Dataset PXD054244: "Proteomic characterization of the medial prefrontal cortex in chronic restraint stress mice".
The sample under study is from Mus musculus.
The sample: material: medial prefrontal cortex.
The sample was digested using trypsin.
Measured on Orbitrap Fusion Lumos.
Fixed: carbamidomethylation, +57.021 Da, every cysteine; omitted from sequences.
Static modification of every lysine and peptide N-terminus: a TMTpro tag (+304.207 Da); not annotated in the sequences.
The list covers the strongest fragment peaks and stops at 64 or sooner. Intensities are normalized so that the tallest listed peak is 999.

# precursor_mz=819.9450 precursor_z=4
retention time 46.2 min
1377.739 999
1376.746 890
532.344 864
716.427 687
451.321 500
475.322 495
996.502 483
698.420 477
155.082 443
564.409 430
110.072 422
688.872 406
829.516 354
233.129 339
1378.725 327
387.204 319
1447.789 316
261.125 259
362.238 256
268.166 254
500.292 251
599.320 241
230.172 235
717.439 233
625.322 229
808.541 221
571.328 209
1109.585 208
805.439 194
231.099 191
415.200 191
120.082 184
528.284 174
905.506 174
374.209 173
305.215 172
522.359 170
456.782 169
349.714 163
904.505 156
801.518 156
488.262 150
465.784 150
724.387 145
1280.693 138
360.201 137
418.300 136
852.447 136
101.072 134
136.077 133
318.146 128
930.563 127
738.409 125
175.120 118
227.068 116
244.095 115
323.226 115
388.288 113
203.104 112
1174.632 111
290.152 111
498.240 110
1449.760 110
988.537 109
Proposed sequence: GLGPSLTEDQPGPYLAPGLLGSNIHQQGR
P(correct): 99%
Other contenders: none close
Modifications: only the fixed ones
Chemical formula: C138[13C]7H231N39[15N]2O45
Calculated monoisotopic mass: 3275.7223 Da
Share of listed intensity explained: 69%
Bond coverage: 17 of 28
Protein match: Bcl2-associated agonist of cell death (Bad, Q61337)
Neutral mass: 3275.751 Da
Peak labels:
1377.739	y13 M+1
1376.746	y13
532.344	b3
716.427	b5
475.322	b2
996.502	y9
698.420	b5-H2O
155.082	int GP
110.072	imm(H)
688.872	y13^2
829.516	b6
233.129	int PY-CO
1447.789	y14
261.125	int PY
362.238	b1
268.166	int LGP
599.320	int PGPYLA
625.322	y5
1109.585	y10
231.099	int TE
415.200	int PGPY
528.284	int PGPYL
374.209	int PYL
305.215	cleaved tag
801.518	a6
488.262	y4
360.201	y3
852.447	y7
101.072	imm(Q)
136.077	imm(Y)
318.146	int GPY
930.563	b7
738.409	y6
175.120	y1
244.095	int DQ
203.104	int TE-CO
1174.632	b9
1449.760	y28-NH3^2